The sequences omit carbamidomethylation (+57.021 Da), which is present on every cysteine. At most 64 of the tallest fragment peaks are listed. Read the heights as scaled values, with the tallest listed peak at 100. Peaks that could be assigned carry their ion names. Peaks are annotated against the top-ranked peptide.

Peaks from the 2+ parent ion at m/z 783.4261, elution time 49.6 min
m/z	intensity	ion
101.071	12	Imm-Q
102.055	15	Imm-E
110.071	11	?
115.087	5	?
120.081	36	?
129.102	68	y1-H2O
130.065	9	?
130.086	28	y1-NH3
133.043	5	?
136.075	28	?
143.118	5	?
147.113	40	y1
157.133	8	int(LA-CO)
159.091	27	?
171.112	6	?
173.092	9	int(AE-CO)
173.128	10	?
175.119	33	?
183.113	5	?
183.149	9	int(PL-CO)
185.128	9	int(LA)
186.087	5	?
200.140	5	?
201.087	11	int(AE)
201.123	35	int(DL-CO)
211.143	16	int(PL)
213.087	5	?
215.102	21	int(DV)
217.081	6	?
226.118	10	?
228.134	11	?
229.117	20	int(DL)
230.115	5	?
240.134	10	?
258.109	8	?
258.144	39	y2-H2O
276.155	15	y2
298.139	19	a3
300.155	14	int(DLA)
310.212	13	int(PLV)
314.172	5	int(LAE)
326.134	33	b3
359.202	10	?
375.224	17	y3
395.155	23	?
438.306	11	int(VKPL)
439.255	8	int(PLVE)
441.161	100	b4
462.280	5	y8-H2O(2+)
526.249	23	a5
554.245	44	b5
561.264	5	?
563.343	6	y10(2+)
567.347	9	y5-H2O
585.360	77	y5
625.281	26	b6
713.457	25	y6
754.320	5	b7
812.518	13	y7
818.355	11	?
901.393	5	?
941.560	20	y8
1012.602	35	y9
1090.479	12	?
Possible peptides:
1. (pyro)-QDVDLAEVKPLVEK: almost certain
Molecular formula: C70H116N16O24
Precursor mass error: +1.8 ppm
Explained intensity: 73%

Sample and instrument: Sampled organism(s): Homo sapiens. Sample conditions: run type: fraction series; material: post-mortem brain tissue; clinical group: dementia; fraction: ERLIC fraction 11. Method used for fragmentation: HCD.